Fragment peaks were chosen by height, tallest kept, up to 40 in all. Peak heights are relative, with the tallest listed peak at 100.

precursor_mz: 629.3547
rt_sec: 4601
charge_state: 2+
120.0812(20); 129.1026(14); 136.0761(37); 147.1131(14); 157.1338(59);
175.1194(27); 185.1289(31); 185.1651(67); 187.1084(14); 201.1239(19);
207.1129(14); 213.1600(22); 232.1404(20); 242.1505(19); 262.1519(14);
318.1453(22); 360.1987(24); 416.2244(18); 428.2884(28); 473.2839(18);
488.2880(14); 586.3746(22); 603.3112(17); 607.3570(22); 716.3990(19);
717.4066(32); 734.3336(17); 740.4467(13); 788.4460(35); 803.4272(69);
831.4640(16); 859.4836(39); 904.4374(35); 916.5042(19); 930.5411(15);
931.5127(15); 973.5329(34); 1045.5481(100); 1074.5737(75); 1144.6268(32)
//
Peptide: LVGEAAMLLGAGR - confident, 99%
Mods: none
Molecular formula: C54H96N16O16S
Calculated mass: 1256.6911 Da
Error: +3.0 ppm
Explained intensity: 38%
Bond coverage: 9 of 12
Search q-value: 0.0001
Stretches of unproven order: G3-E4, M7-L8, G10-A11
Marked peaks: y(11) at 1045.5481 | a(2) at 185.1651 | y(9) at 859.4836 | y(8) at 788.4460 | y(12) at 1144.6268 | y(7) at 717.4066 | y(1) at 175.1194 | y(4) at 360.1987 | b(2) at 213.1600 | y(2) at 232.1404 | LGA internal at 242.1505 | y(5) at 473.2839
Likely also present: AITGLSLDEALR/2 at m/z 629.86, with b(2) at 185.1289 | y(5) at 603.3112 | y(6) at 716.3990 | y(7) at 803.4272 | y(9) at 973.5329 | y(10) at 1074.5737

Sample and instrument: Organism: Moorella thermoacetica ATCC 39073. Conditions of this sample: strain: ATCC 39073. Digestion protease: trypsin. Fragmentation: HCD; instrument: Orbitrap Fusion Lumos.